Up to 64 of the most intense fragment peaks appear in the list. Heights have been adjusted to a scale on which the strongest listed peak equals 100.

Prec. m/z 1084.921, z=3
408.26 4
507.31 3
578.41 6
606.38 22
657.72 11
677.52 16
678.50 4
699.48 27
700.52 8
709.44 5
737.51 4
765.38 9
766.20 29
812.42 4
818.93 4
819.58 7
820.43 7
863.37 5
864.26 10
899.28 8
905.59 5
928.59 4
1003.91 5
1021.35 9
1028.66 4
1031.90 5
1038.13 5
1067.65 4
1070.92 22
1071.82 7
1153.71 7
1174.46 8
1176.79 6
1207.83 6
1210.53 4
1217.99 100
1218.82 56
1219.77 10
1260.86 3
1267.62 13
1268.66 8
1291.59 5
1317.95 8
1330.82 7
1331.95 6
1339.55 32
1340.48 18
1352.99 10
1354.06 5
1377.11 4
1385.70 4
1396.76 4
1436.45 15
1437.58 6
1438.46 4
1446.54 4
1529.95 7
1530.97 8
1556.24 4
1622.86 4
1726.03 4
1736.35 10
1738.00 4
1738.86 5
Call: [Carbamyl]-VAPAPAAVVPPTGPGMAPVPTGVFTDIPISNIR - unlikely
Peak annotations: y6 = 699.48; y7 = 812.42; y9 = 1028.66; y14 = 1529.95; y14^2 = 765.38; y16 = 1726.03; y17^2 = 899.28; y24^2 = 1217.99; y25^2 = 1267.62; y29^2 = 1436.45; b9 = 819.58; b13-H2O = 1153.71; b32-H2O^2 = 1530.97; y6 13C = 700.52

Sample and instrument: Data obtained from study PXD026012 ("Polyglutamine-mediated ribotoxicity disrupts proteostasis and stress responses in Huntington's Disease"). Species in the dataset: Homo sapiens and Mus musculus. Sample conditions: method: CID, ion trap MS/MS peak list (MaxQuant). Proteins were cut into peptides with trypsin. Fragment m/z values are accurate only to about 0.5.